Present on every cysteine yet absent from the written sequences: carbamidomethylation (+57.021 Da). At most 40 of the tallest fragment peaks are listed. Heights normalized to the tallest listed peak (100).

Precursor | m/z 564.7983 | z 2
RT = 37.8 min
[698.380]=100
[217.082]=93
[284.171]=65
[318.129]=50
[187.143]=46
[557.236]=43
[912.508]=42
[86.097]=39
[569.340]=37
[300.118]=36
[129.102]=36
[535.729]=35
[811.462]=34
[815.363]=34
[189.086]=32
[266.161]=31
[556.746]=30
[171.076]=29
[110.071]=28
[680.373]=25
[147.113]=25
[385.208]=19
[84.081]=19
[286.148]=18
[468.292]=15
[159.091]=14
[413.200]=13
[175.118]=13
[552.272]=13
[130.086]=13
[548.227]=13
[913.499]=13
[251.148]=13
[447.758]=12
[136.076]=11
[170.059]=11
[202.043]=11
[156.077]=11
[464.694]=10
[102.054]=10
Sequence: TDTIETAIHK
Assignment confidence: high, 99%
Modified residues: none
Precursor mass error: -0.2 ppm
Share of listed intensity explained: 67%
Cleavages seen: 7 of 9
From protein: Acetoin degradation regulation pathway protein (BATR1942_12660, A0ABN3ZBE6)
Residues whose order the peaks leave open: T1-D2, A7-I8
Annotation:
- 84.08: imm K-NH3
- 86.10: imm L/I
- 102.05: imm E
- 110.07: imm H
- 129.10: y(1)-H2O
- 130.09: y(1)-NH3
- 147.11: y(1)
- 189.09: a(2)
- 217.08: b(2)
- 251.15: int IH
- 266.16: y(2)-H2O
- 284.17: y(2)
- 300.12: b(3)-H2O
- 318.13: b(3)
- 413.20: b(4)-H2O
- 447.76: y(8)-H2O(2+)
- 468.29: y(4)
- 569.34: y(5)
- 680.37: y(6)-H2O
- 698.38: y(6)
- 811.46: y(7)
- 912.51: y(8)

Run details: The material is from Bacillus atrophaeus ATCC 9372. The sample: strain: ATCC 9372; material: spores; extract: SDS-PAGE single band, trypsin digest. Digestion: trypsin. MS/MS acquired on Q Exactive HF.